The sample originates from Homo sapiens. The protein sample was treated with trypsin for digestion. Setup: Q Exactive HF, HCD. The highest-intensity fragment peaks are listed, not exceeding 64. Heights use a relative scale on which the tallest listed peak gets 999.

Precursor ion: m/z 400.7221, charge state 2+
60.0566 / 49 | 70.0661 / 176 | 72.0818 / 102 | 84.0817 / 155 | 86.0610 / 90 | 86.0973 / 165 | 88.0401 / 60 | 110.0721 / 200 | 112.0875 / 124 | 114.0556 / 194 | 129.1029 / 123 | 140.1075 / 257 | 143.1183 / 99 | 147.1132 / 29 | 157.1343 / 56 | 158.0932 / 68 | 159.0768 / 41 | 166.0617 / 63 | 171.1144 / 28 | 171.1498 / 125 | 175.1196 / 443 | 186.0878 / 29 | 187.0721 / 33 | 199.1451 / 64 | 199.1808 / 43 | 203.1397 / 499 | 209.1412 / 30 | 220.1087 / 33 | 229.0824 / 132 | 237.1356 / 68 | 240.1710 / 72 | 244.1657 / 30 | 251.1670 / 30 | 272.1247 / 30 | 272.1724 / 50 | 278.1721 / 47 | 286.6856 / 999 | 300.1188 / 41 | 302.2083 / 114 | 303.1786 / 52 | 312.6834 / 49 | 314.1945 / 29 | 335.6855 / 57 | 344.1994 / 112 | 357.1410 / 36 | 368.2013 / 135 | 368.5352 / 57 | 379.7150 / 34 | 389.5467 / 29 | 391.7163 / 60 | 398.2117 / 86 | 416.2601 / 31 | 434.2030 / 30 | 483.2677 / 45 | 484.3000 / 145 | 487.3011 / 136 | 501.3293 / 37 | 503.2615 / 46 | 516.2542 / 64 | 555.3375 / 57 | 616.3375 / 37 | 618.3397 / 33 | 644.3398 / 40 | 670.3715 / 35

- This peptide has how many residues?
  The peptide has 7 residues.

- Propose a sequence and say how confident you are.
  1) (+42.01)-ADAGIRR | 0.99

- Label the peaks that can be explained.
  86.0610 a1, 86.0973 L/I immonium, 88.0401 D immonium, 112.0875 R-NH3 immonium, 114.0556 b1, 143.1183 int. GI-CO, 158.0932 y1-NH3, 159.0768 int. DA-CO, 171.1144 int. GI, 175.1196 y1, 187.0721 int. DA, 229.0824 b2, 251.1670 y4²⁺, 272.1247 a3, 278.1721 y5-NH3²⁺, 286.6856 y5²⁺, 300.1188 b3, 314.1945 y2-NH3, 335.6855 y6-NH3²⁺, 344.1994 y6²⁺, 357.1410 b4, 391.7163 parent-H2O²⁺, 484.3000 y4-NH3, 501.3293 y4, 555.3375 y5-NH3, 670.3715 y6-NH3